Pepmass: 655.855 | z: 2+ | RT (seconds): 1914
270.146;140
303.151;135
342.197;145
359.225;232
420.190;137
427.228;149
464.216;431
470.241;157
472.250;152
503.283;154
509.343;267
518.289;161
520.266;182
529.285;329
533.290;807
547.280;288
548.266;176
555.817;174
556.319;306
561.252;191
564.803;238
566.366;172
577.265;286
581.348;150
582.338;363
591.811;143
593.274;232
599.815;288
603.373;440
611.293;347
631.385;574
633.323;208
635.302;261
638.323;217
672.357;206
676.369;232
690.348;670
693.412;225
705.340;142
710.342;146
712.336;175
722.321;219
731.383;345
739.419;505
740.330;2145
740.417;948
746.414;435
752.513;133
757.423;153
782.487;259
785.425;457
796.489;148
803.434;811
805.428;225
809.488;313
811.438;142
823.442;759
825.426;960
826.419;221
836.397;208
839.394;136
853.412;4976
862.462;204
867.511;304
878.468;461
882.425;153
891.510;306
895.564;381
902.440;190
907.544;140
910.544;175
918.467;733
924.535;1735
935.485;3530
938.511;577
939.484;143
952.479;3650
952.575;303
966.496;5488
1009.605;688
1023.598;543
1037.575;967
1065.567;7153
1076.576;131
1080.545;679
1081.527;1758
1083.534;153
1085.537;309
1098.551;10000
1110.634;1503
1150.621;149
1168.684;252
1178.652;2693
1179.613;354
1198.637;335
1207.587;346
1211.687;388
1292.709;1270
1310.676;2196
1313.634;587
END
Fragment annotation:
y3 +LLN: 359.225
y7: 878.468
y8 +G: 935.485
y9 +Y: 1098.551
b5: 548.266
b6 +K: 676.369
b7 +F: 823.442
b8 +E: 952.479
b9 +L: 1065.567
b9++: 533.290
b10 +L: 1178.652
y6-NH3: 746.414
y8-NH3: 918.467
y9-H2O: 1080.545
y9-NH3: 1081.527
y10-H2O: 1179.613
b7-H2O: 805.428
a9: 1037.575
int. YGDK: 464.216
Potential peptides: {"LVYGDKFELLN": "99%"}
Formula: C62H95N13O18
Explained intensity: 47%
Bonds covered: 9 of 10
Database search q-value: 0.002
Measured neutral mass: 1309.695 Da

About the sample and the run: The sample is from Phytophthora nicotianae. Flagella and cell bodies separated, membrane proteins enriched (Mem-PER kit), SDS-PAGE gel bands trypsin-digested, C18 desalted; nanoElute C18 Aurora column, timsTOF Pro, positive DDA-PASEF, PEAKS label-free quantification. Sample conditions: material: zoospore flagella membrane fraction; time: zoospore stage; medium: V8 liquid medium, then 2% water agar for 7 days, zoospores released in water; extract: membrane-enriched (Mem-PER), SDS-PAGE gel band in-gel tryptic digest. Proteolysis was carried out with trypsin. Note that the instrument was timsTOF Pro.